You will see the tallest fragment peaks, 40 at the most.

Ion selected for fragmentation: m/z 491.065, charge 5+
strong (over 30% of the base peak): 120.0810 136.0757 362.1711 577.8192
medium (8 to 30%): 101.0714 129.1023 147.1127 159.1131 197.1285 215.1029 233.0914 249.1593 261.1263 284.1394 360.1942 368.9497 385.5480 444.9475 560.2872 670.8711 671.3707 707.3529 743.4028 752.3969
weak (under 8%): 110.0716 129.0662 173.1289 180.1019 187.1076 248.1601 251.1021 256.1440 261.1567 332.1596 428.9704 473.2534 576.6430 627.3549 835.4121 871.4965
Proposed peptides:
1. KALC[+57.0215]SFQIYSVPWKGTHSLTK	99%
Mods: carbamidomethylation on C4; Calculated mass: 2450.2780 Da; Intensity explained: 72%; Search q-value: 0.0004; Residues whose order the peaks leave open: K1-C4, P12-W13, G15-L19
Ions assigned:
mz,ion
120.0810,immonium F
577.8192,y10++
136.0757,immonium Y
560.2872,b5+
129.1023,y1-H2O+
752.3969,y13++
743.4028,y7+
671.3707,y12++ 13C
670.8711,y12++
101.0714,immonium Q
284.1394,internal-PW
159.1131,internal-SV-CO
197.1285,internal-VP
233.0914,internal-YS-H2O
385.5480,y10+++
147.1127,y1+
707.3529,b6+
248.1601,y2+
871.4965,y8+
256.1440,internal-PW-CO
251.1021,internal-YS
627.3549,y11++
110.0716,immonium H
835.4121,b7+
473.2534,b4+
187.1076,internal-SV

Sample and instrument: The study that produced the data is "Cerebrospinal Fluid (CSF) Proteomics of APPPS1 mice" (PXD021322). Sample: Mus musculus. Experimental condition: material: cerebrospinal fluid; time: adult. The proteins were cleaved with trypsin. Tandem mass spectra were obtained on Q Exactive by means of HCD fragmentation.